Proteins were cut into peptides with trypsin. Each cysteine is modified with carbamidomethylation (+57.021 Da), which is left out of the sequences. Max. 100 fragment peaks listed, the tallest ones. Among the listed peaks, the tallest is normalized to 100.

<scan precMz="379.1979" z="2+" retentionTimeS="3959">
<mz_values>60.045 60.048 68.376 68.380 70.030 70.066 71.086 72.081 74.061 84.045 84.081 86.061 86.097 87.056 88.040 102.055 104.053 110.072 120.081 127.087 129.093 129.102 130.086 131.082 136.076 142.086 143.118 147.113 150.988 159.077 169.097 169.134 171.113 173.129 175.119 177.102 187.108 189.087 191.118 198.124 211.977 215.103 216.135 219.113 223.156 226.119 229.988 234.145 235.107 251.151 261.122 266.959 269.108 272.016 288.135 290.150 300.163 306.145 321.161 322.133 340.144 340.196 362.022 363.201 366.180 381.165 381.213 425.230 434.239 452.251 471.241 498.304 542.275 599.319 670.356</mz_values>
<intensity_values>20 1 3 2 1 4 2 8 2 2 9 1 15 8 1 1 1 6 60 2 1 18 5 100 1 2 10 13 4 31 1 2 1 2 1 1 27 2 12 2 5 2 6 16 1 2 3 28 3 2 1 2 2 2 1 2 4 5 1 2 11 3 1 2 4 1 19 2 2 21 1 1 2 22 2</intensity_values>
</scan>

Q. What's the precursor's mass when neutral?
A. 756.381 Da; that is (m/z − 1.00728) times 2.

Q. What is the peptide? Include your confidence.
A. SAFAFSK, 99%

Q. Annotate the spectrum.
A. 131.082 [a2], 120.081 [immonium F], 159.077 [b2], 234.145 [y2], 599.319 [y5], 452.251 [y4], 60.045 [a1], 381.213 [y3], 129.102 [y1-H2O], 219.113 [AF internal], 147.113 [y1], 191.118 [AF-CO internal], 84.081 [immonium K-NH3], 216.135 [y2-H2O], 130.086 [y1-NH3], 306.145 [b3], 300.163 [y5²⁺], 366.180 [FAF internal], 235.107 [FS internal], 670.356 [y6], 363.201 [y3-H2O], 434.239 [y4-H2O], 290.150 [AFA internal], 288.135 [b3-H2O]